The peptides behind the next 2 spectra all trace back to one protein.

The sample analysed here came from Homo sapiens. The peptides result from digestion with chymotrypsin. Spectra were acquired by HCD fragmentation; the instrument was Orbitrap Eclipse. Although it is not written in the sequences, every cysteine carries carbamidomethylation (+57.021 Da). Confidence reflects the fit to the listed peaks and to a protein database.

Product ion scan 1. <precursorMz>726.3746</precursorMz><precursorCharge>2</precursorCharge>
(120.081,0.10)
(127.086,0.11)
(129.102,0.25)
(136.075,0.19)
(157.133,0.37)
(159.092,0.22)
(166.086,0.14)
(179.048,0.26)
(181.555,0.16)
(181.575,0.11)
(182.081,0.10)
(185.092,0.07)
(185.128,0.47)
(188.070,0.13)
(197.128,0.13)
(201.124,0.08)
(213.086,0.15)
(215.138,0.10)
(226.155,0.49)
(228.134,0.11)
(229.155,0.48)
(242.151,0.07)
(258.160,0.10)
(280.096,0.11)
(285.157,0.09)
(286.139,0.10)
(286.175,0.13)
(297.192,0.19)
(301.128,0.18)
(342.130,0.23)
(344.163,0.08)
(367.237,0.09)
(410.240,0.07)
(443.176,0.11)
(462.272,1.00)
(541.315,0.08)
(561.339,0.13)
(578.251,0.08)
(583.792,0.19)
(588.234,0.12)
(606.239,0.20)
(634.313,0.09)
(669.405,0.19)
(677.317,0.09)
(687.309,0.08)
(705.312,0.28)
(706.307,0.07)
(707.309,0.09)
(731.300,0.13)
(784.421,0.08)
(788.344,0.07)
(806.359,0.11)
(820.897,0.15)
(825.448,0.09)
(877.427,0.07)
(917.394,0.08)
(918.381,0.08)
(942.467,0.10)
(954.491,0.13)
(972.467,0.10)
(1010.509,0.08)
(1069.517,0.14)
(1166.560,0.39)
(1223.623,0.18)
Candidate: ALTPDETYVPKAF
Confidence in the match: firm, 99%
Fragment annotation:
(120.081,0.10) <imm F>
(127.086,0.11) <?>
(129.102,0.25) <?>
(136.075,0.19) <imm Y>
(157.133,0.37) <a2>
(159.092,0.22) <?>
(166.086,0.14) <y1>
(179.048,0.26) <?>
(181.555,0.16) <?>
(181.575,0.11) <?>
(182.081,0.10) <?>
(185.092,0.07) <?>
(185.128,0.47) <b2>
(188.070,0.13) <?>
(197.128,0.13) <?>
(201.124,0.08) <?>
(213.086,0.15) <?>
(215.138,0.10) <?>
(226.155,0.49) <?>
(228.134,0.11) <?>
(229.155,0.48) <?>
(242.151,0.07) <?>
(258.160,0.10) <?>
(280.096,0.11) <?>
(285.157,0.09) <?>
(286.139,0.10) <?>
(286.175,0.13) <b3>
(297.192,0.19) <internal PKA>
(301.128,0.18) <?>
(342.130,0.23) <internal PDE>
(344.163,0.08) <?>
(367.237,0.09) <?>
(410.240,0.07) <?>
(443.176,0.11) <internal TPDE>
(462.272,1.00) <y4>
(541.315,0.08) <?>
(561.339,0.13) <y5>
(578.251,0.08) <?>
(583.792,0.19) <y10++>
(588.234,0.12) <?>
(606.239,0.20) <internal PDETY>
(634.313,0.09) <y11++>
(669.405,0.19) <?>
(677.317,0.09) <?>
(687.309,0.08) <?>
(705.312,0.28) <internal PDETYV>
(706.307,0.07) <?>
(707.309,0.09) <?>
(731.300,0.13) <?>
(784.421,0.08) <?>
(788.344,0.07) <?>
(806.359,0.11) <?>
(820.897,0.15) <?>
(825.448,0.09) <y7>
(877.427,0.07) <?>
(917.394,0.08) <?>
(918.381,0.08) <?>
(942.467,0.10) <?>
(954.491,0.13) <y8>
(972.467,0.10) <b9-H2O>
(1010.509,0.08) <?>
(1069.517,0.14) <y9>
(1166.560,0.39) <y10>
(1223.623,0.18) <?>

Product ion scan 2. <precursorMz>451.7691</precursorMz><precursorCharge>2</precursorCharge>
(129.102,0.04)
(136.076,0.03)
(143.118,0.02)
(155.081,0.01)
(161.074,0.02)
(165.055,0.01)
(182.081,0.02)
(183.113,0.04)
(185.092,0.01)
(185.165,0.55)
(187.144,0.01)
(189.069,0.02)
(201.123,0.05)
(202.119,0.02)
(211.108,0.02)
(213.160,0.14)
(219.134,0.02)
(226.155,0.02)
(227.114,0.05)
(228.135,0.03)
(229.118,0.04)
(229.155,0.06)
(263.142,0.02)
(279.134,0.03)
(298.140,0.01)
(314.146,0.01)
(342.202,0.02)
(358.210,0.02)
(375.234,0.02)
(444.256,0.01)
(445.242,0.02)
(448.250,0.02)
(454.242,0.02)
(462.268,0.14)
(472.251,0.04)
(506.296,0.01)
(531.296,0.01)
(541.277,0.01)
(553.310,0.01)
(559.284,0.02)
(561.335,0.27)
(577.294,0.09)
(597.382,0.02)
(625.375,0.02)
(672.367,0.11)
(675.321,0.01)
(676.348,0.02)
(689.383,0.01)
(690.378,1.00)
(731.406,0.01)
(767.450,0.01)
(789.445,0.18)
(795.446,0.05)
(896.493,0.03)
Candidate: LVEVSRSL
Confidence in the match: firm, 99%
Fragment annotation:
(129.102,0.04) <?>
(136.076,0.03) <?>
(143.118,0.02) <?>
(155.081,0.01) <?>
(161.074,0.02) <?>
(165.055,0.01) <?>
(182.081,0.02) <?>
(183.113,0.04) <?>
(185.092,0.01) <?>
(185.165,0.55) <a2>
(187.144,0.01) <?>
(189.069,0.02) <?>
(201.123,0.05) <y2-H2O>
(202.119,0.02) <?>
(211.108,0.02) <internal VE-H2O>
(213.160,0.14) <b2>
(219.134,0.02) <y2>
(226.155,0.02) <?>
(227.114,0.05) <?>
(228.135,0.03) <?>
(229.118,0.04) <internal VE>
(229.155,0.06) <?>
(263.142,0.02) <?>
(279.134,0.03) <?>
(298.140,0.01) <?>
(314.146,0.01) <?>
(342.202,0.02) <b3>
(358.210,0.02) <y3-NH3>
(375.234,0.02) <y3>
(444.256,0.01) <y4-H2O>
(445.242,0.02) <y4-NH3>
(448.250,0.02) <?>
(454.242,0.02) <?>
(462.268,0.14) <y4>
(472.251,0.04) <internal EVSR>
(506.296,0.01) <?>
(531.296,0.01) <?>
(541.277,0.01) <?>
(553.310,0.01) <?>
(559.284,0.02) <?>
(561.335,0.27) <y5>
(577.294,0.09) <?>
(597.382,0.02) <?>
(625.375,0.02) <?>
(672.367,0.11) <y6-H2O>
(675.321,0.01) <?>
(676.348,0.02) <?>
(689.383,0.01) <?>
(690.378,1.00) <y6>
(731.406,0.01) <?>
(767.450,0.01) <?>
(789.445,0.18) <y7>
(795.446,0.05) <?>
(896.493,0.03) <?>

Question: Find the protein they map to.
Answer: Albumin (ALB, P02769, Bos taurus).

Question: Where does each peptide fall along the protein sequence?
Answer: LVEVSRSL (446-453), ALTPDETYVPKAF (513-525).

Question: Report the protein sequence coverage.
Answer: 21 of 607 residues, which is 3%.